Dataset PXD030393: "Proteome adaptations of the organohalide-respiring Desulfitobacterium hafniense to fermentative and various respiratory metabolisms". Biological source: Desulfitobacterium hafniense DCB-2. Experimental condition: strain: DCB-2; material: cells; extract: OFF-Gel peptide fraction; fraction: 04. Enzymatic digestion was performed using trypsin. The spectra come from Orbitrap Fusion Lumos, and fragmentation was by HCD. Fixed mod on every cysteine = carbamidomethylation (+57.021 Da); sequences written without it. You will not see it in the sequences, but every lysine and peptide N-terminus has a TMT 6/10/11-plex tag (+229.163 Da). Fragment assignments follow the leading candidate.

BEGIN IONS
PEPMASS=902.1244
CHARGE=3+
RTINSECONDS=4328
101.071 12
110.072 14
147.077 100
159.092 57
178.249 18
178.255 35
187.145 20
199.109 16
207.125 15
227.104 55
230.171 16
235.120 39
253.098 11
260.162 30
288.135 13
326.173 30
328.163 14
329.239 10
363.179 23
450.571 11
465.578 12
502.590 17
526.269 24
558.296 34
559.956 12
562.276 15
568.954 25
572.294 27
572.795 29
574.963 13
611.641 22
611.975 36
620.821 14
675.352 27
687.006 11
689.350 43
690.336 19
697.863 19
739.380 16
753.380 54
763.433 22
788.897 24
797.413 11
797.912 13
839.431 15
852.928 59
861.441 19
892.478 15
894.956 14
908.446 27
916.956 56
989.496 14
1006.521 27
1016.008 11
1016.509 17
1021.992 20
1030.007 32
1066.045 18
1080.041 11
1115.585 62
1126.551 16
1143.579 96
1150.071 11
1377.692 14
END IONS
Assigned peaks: 147.077 y1, 260.162 y2, 329.239 b1, 763.433 b4, 892.478 b5, 1006.521 b6, 1143.579 b7, 572.294 b7^2, 620.821 b8^2, 1377.692 b9, 689.350 b9^2, 753.380 b10^2, 788.897 b11^2, 852.928 b12^2, 916.956 b13^2, 1030.007 b15^2, 989.496 b6-17, 1126.551 b7-17, 908.446 b13-17^2, 1115.585 a7, 199.109 int(PE-28), 207.125 int(HP-28), 227.104 int(PE), 235.120 int(HP), 288.135 int(WT), 326.173 int(PEV), 328.163 int(QAQ), 363.179 int(PHQ), 562.276 int(PHQAQ), 690.336 int(PHQAQQ), 101.071 immonium Q, 110.072 immonium H, 159.092 immonium W, 230.171 intact tag, 572.795 b7^2 13C
Peptide candidates:
1) VYRDENHPHQAQQPEVWTIQ [99%]
Modified residues: only the fixed ones
Calculated monoisotopic mass: 2703.3357 Da
Mass error: +5.8 ppm
Matched intensity: 68%
Bond coverage: 14 of 19
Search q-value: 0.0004
Protein match: Large ribosomal subunit protein uL13 (rplM, B8FW04)
Residues: 124-143
Neutral mass: 2703.351 Da